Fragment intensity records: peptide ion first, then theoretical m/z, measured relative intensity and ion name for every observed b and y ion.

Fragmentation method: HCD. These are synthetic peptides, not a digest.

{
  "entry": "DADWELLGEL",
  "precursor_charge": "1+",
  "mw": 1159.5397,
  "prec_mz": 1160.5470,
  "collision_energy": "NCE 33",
  "mz": [132.102, 187.071, 261.145, 302.098, 318.166, 431.250, 488.178, 544.334, 617.220, 730.304, 843.388, 900.410, 1029.452],
  "I": [2, 22, 2, 42, 7, 5, 41, 5, 100, 58, 11, 5, 1],
  "ion": ["y1+", "b2+", "y2+", "b3+", "y3+", "y4+", "b4+", "y5+", "b5+", "b6+", "b7+", "b8+", "b9+"]
}

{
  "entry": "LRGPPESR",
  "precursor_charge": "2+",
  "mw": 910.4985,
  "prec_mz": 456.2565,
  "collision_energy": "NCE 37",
  "mz": [175.119, 262.151, 270.192, 293.153, 327.214, 391.194, 399.714, 424.267, 488.246, 585.299, 642.321, 650.362, 737.394],
  "I": [37, 100, 16, 7, 8, 12, 8, 6, 15, 15, 79, 54, 9],
  "ion": ["y1+", "y2+", "b2+", "y5++", "b3+", "y3+", "y7++", "b4+", "y4+", "y5+", "y6+", "b6+", "b7+"]
}

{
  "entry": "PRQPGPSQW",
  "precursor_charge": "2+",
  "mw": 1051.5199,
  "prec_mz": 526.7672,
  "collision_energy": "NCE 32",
  "mz": [205.097, 240.140, 254.161, 268.651, 317.177, 333.156, 360.693, 382.220, 424.722, 479.272, 517.241, 536.294, 633.347, 671.315, 720.379, 848.437, 955.474],
  "I": [49, 5, 48, 32, 17, 10, 30, 63, 38, 7, 13, 100, 7, 36, 45, 92, 11],
  "ion": ["y1+", "b4++", "b2+", "b5++", "b6++", "y2+", "b7++", "b3+", "b8++", "b4+", "y4+", "b5+", "b6+", "y6+", "b7+", "b8+", "y8+"]
}